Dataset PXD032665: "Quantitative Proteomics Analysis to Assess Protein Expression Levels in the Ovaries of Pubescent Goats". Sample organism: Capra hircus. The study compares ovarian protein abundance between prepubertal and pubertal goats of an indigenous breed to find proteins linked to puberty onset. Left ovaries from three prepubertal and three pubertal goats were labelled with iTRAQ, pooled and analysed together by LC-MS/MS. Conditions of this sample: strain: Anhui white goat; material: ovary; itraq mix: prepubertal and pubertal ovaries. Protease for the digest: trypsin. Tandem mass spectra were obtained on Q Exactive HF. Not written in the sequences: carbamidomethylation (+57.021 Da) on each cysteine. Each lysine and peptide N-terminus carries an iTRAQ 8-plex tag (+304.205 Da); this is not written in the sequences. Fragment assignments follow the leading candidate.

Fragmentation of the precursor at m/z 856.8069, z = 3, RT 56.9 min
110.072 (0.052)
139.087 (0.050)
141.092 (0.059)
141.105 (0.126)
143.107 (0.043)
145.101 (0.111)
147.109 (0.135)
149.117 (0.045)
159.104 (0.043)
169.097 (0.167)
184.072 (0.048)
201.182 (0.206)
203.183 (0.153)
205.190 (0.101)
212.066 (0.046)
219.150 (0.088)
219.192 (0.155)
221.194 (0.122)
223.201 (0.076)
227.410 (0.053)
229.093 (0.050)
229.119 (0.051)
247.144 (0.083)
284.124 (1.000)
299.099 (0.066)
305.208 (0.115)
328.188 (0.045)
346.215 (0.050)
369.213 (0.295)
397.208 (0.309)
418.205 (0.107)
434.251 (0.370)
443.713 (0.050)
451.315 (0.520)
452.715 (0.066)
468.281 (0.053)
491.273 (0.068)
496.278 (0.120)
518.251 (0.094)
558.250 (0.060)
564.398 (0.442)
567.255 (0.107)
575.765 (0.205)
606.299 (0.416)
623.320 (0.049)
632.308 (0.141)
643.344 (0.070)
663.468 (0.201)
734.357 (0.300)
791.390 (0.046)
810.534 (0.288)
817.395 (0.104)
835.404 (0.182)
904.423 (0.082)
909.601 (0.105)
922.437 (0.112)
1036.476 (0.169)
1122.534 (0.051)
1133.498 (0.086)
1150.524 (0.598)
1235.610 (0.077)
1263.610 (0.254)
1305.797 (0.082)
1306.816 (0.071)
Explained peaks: 451.315 (y1+) | 564.398 (y2+) | 663.468 (y3+) | 810.534 (y4+) | 909.601 (y5+) | 1305.797 (y9+) | 434.251 (b1+) | 491.273 (b2+) | 606.299 (b3+) | 734.357 (b4+) | 835.404 (b5+) | 922.437 (b6+) | 1036.476 (b7+) | 1150.524 (b8+) | 1263.610 (b9+) | 817.395 (b5-H2O+) | 904.423 (b6-H2O+) | 1133.498 (b8-NH3+) | 1235.610 (a9+) | 169.097 (PA internal) | 219.150 (VF-CO internal) | 229.093 (NN internal) | 247.144 (VF internal) | 284.124 (PAD internal) | 397.208 (IPAD internal) | 643.344 (PADIVF internal) | 305.208 (cleaved tag)
Matches: {"EGDQTSNNIPADIVFVLK": "99%"}
Monoisotopic mass: 2567.4056 Da
Precursor error: -2.6 ppm
Share of listed intensity explained: 65%
Cleavages seen: 14 of 17
Protein match: DnaJ heat shock protein family (Hsp40) member B1 (DNAJB1, A0A8C2XWW2)
Protein positions: 261-278
Species: Capra hircus
Measured neutral mass: 2567.399 Da